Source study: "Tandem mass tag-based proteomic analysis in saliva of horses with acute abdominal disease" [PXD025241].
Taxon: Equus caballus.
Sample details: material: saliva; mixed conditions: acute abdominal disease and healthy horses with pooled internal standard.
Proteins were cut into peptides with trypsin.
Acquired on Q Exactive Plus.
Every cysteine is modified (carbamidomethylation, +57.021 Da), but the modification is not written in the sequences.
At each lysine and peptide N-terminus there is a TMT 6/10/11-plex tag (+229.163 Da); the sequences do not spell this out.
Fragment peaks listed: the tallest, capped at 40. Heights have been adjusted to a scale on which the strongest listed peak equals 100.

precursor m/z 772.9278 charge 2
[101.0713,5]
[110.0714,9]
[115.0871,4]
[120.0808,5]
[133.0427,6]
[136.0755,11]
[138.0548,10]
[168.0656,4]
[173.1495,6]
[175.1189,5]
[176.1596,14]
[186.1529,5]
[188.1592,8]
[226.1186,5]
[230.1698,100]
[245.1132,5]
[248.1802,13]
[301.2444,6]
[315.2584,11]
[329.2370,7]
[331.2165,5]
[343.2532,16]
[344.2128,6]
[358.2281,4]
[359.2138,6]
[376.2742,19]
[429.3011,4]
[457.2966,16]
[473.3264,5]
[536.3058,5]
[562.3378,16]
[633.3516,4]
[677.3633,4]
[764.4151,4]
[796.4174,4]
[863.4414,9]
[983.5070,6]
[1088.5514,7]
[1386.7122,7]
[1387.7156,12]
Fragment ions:
376.2742: y1 +K
562.3378: y3 +GE
677.3633: y4 +D
863.4414: y5 +W
1088.5514: y7 +PQ
343.2532: b1 +L
457.2966: b2 +N
983.5070: b6
315.2584: a1
429.3011: a2
764.4151: p-17(2+)
101.0713: imm Q
230.1698: whole tag
Peptide matches:
1) LNPQWDGEK (99%)
Elemental formula: C64[13C]8H111N15[15N]2O20
Calculated mass: 1543.8400 Da
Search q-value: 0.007
From protein: Lactoperoxidase (LPO, F7C3Z3)
Location: 399-407
Organism: Equus caballus
Neutral mass: 1543.841 Da
Order not fixed by the main ion series: P3-Q4, G7-E8